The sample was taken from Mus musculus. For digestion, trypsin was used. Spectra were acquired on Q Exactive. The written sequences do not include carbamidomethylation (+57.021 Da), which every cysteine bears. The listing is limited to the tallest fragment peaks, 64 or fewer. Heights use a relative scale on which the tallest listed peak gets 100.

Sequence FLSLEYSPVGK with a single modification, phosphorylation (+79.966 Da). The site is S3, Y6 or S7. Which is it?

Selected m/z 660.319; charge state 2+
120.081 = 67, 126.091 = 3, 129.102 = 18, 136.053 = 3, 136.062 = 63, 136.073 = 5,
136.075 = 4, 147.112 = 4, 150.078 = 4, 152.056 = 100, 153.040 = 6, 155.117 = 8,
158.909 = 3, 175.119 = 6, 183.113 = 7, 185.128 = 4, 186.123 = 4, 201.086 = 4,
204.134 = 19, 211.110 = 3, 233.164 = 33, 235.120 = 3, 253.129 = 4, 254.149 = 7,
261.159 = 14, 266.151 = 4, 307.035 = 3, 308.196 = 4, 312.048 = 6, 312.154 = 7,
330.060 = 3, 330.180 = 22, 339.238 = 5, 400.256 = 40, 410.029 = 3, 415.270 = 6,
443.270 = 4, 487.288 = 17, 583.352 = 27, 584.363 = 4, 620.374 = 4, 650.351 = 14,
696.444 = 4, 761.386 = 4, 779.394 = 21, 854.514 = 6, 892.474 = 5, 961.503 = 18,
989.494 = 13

The modification sits at S3, so the peptide is FLS[Phospho]LEYSPVGK. Placement on S3 fits y6 at 650.351, y7 at 779.394 and y8 at 892.474; placement on Y6 does not. S3 fits y5 at 487.288, y6 at 650.351 and y7 at 779.394; the alternative, S7, fails to.

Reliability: 99%
Marked peaks:
  120.081 imm. F
  129.102 y1-H2O
  136.075 imm. Y
  147.112 y1
  186.123 y2-H2O
  204.134 y2
  233.164 a2
  254.149 int PVG
  261.159 b2
  330.180 b3-H3PO4
  400.256 y4
  443.270 b4-H3PO4
  487.288 y5
  650.351 y6
  761.386 y7-H2O
  779.394 y7
  892.474 y8
  961.503 y9-H3PO4